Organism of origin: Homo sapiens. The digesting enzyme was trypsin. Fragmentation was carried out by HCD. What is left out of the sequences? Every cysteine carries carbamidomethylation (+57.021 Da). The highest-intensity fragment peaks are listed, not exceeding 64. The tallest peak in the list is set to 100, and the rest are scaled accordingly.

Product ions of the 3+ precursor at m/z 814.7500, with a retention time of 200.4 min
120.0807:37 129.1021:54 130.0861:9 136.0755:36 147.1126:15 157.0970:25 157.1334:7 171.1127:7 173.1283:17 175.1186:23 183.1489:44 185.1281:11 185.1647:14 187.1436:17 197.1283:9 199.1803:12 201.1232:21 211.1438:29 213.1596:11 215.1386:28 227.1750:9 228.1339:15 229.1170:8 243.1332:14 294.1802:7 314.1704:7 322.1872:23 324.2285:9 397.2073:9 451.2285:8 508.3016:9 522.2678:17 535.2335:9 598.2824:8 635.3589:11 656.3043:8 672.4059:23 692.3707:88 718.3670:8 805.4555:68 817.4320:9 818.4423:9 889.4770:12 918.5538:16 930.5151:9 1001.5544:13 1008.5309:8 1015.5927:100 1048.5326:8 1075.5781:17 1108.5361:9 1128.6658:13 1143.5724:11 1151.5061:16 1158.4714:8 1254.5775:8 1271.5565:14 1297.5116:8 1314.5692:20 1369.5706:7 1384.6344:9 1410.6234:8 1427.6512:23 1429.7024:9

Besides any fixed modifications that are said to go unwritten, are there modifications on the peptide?
Yes, it is modified: carbamylation on the N-terminus.

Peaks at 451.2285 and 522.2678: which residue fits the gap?
The spacing comes out at 71.0393. That corresponds to alanine (A), residue mass 71.0371.

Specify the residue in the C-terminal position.
Arginine, R.

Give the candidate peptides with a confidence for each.
[Carbamyl]-IANDNSLNHEYLPILGLAEFR
Certainty: near certain, 99%

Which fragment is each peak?
175.12 is y1; 322.19 is y2; 451.23 is y3; 522.27 is y4; 692.37 is y6; 805.46 is y7; 1015.59 is y9; 508.30 is y9^2; 1128.67 is y10; 1143.57 is y20^2; 157.10 is b1; 228.13 is b2; 1151.51 is b10; 1314.57 is b11; 1427.65 is b12; 1410.62 is b12-NH3; 129.10 is a1; 157.13 is internal-LA-CO; 171.11 is internal-LG; 173.13 is internal-SL-CO; 183.15 is internal-LP-CO; 185.13 is internal-LA; 199.18 is internal-IL-CO; 201.12 is internal-SL; 211.14 is internal-LP; 227.18 is internal-IL; 314.17 is internal-LAE; 324.23 is internal-LPI; 120.08 is imm(F); 136.08 is imm(Y)

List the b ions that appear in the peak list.
b1, b2, b10, b11 and b12.

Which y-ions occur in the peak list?
y1, y2, y3, y4, y6, y7, y9, y10 and y20.